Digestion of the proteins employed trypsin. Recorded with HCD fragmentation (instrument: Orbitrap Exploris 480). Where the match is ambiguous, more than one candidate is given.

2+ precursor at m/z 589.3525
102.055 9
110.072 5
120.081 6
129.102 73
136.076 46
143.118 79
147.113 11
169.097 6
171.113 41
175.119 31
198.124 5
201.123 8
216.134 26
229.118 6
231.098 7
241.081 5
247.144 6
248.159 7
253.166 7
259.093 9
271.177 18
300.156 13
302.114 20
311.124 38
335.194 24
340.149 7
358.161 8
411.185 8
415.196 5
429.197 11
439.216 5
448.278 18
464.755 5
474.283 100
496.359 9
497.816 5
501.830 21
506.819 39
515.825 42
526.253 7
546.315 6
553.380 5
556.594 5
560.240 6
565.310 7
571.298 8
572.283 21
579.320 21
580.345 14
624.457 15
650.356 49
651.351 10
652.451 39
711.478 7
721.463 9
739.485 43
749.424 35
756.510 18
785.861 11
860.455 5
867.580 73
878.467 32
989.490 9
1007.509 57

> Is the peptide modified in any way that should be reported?
The answer is no.

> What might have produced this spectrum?
IRIIGVSKYE
Certainty: 99%
Could also be: -

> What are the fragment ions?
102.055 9 imm(E)
110.072 5 unassigned
120.081 6 unassigned
129.102 73 unassigned
136.076 46 imm(Y)
143.118 79 unassigned
147.113 11 unassigned
169.097 6 unassigned
171.113 41 unassigned
175.119 31 unassigned
198.124 5 unassigned
201.123 8 unassigned
216.134 26 unassigned
229.118 6 unassigned
231.098 7 unassigned
241.081 5 unassigned
247.144 6 unassigned
248.159 7 unassigned
253.166 7 b2-NH3
259.093 9 unassigned
271.177 18 unassigned
300.156 13 unassigned
302.114 20 unassigned
311.124 38 y2
335.194 24 unassigned
340.149 7 unassigned
358.161 8 unassigned
411.185 8 unassigned
415.196 5 unassigned
429.197 11 unassigned
439.216 5 y3
448.278 18 unassigned
464.755 5 unassigned
474.283 100 unassigned
496.359 9 b4
497.816 5 unassigned
501.830 21 unassigned
506.819 39 b9-H2O++
515.825 42 b9++
526.253 7 y4
546.315 6 unassigned
553.380 5 b5
556.594 5 unassigned
560.240 6 unassigned
565.310 7 unassigned
571.298 8 unassigned
572.283 21 unassigned
579.320 21 unassigned
580.345 14 precursor-H2O++
624.457 15 a6
650.356 49 unassigned
651.351 10 unassigned
652.451 39 b6
711.478 7 unassigned
721.463 9 unassigned
739.485 43 b7
749.424 35 unassigned
756.510 18 unassigned
785.861 11 unassigned
860.455 5 unassigned
867.580 73 b8
878.467 32 unassigned
989.490 9 unassigned
1007.509 57 unassigned